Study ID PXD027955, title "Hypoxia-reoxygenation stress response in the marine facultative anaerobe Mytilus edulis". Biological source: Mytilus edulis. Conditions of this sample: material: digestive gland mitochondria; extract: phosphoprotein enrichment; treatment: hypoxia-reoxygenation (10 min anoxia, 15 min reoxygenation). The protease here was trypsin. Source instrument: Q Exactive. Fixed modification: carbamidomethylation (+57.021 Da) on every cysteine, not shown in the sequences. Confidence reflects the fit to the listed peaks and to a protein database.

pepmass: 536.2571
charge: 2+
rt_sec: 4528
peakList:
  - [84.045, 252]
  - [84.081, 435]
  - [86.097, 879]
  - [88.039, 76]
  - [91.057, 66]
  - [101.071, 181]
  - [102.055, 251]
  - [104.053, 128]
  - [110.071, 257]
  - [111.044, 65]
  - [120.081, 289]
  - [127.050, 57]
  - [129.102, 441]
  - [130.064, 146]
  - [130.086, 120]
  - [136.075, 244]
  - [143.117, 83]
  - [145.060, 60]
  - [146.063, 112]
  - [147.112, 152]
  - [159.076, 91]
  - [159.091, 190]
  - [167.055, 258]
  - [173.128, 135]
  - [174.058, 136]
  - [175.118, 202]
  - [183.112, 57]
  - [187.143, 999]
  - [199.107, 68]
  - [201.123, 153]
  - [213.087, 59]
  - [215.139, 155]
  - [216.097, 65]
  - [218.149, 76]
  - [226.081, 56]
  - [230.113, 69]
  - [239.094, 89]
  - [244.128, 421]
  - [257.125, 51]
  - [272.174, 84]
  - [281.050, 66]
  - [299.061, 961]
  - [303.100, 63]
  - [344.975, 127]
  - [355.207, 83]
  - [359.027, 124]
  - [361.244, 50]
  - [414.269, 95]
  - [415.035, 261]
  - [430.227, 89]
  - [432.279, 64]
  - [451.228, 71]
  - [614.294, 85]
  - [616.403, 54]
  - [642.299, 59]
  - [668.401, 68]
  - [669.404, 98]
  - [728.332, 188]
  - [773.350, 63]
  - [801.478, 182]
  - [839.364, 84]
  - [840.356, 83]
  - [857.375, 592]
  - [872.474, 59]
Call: TIENYFER 0.99
PTMs: none
Monoisotopic mass: 1070.5033 Da
Bonds covered: 5 of 7
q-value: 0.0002
Precursor neutral mass: 1070.500 Da
Order taken from the database: T1-I2, F6-E7
Ion assignments: 175.118 -> y1, 451.228 -> y3, 614.294 -> y4, 728.332 -> y5, 857.375 -> y6, 215.139 -> b2, 839.364 -> y6-H2O, 840.356 -> y6-NH3, 187.143 -> a2, 84.045 -> E-H2O immonium, 86.097 -> L/I immonium, 102.055 -> E immonium, 120.081 -> F immonium, 136.075 -> Y immonium